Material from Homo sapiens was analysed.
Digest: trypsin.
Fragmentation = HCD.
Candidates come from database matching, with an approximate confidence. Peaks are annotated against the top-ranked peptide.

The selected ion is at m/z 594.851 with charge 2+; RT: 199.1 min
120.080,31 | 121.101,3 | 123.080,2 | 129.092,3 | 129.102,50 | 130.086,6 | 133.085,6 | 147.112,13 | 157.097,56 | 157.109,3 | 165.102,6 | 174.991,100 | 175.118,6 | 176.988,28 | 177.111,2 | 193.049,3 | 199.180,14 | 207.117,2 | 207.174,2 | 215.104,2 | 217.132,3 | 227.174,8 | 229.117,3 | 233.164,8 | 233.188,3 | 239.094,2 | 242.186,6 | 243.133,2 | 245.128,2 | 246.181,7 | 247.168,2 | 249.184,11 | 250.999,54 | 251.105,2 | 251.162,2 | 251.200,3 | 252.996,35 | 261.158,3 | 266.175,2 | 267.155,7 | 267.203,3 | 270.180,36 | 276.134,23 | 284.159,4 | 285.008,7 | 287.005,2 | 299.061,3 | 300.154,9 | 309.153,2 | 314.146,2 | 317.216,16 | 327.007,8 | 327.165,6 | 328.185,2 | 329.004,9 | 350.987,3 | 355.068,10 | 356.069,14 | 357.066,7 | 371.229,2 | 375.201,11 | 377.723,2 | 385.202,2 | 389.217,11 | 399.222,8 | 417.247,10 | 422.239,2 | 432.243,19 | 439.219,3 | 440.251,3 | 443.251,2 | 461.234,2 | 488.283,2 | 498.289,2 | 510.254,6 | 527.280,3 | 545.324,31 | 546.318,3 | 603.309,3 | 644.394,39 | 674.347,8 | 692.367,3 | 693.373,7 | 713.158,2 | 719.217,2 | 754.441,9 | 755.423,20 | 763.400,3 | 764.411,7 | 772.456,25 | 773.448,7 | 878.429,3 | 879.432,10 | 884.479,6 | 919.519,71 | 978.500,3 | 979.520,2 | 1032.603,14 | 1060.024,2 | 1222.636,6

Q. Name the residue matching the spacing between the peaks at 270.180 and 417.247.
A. For a gap of 147.067, the match is phenylalanine (F), with residue mass 147.068.

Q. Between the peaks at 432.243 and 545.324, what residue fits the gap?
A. The step is 113.081; leucine or isoleucine (L/I) has residue mass 113.084 and matches it.

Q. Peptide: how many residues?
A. Its length is 10 residues.

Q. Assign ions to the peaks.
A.
- y1, 147.112
- y2, 246.181
- y3, 317.216
- y4, 432.243
- y5, 545.324
- y6, 644.394
- y7, 772.456
- y8, 919.519
- y9, 1032.603
- b1, 157.097
- b2, 270.180
- b3, 417.247
- y1-NH3, 130.086
- y7-H2O, 754.441
- y7-NH3, 755.423
- y7-H2O 2+, 377.723
- a1, 129.102
- a2, 242.186
- LD internal, 229.117
- IF-CO internal, 233.164
- IF internal, 261.158
- FQ internal, 276.134
- LDA internal, 300.154
- VLD internal, 328.185
- FQV internal, 375.201
- IFQ internal, 389.217
- VLDA internal, 399.222
- IFQV internal, 488.283
- immonium F, 120.080

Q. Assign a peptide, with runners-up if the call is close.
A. (carb)-LIFQVLDAVK, confident, 99%

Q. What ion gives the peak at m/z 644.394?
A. The identity of the m/z 644.394 peak is y6: the last 6 residues (VLDAVK), charge 1+.

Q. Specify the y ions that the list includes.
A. y1, y2, y3, y4, y5, y6, y7, y8 and y9.

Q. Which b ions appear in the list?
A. b1, b2 and b3.